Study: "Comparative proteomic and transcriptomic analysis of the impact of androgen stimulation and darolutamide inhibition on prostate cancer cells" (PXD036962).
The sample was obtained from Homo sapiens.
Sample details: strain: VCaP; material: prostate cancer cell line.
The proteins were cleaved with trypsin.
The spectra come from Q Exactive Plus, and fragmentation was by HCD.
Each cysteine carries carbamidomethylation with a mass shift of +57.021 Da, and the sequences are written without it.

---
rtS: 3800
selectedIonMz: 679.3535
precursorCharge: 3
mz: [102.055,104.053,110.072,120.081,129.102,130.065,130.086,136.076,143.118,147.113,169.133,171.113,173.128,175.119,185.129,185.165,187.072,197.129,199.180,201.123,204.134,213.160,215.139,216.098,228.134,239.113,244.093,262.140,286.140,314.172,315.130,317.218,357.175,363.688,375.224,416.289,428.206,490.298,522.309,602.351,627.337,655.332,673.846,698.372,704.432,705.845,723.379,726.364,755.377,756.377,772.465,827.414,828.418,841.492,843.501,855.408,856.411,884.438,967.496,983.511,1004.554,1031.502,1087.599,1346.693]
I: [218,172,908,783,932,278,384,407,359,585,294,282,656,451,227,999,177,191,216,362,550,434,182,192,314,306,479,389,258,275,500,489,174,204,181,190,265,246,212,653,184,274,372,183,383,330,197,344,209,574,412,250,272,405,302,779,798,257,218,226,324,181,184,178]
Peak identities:
102.055: imm(E)
104.053: imm(M)
110.072: imm(H)
136.076: imm(Y)
175.119: y1
185.165: a2
213.160: b2
228.134: int. AVG
315.130: int. NEA
357.175: int. LNE
490.298: y4
673.846: y12-CH4SO^2
704.432: y6
705.845: y12^2
723.379: y13-CH4SO^2
755.377: y13^2
841.492: y7
855.408: y15^2
1004.554: y8
1346.693: y12-CH4SO
Top hit: VLNEAVGAMM[Oxidation]YHTITLTR (0.45); VLNEAVGAM[Oxidation]MYHTITLTR (0.40)
These differ only in where the modification sits.
Precursor neutral mass: 2035.039 Da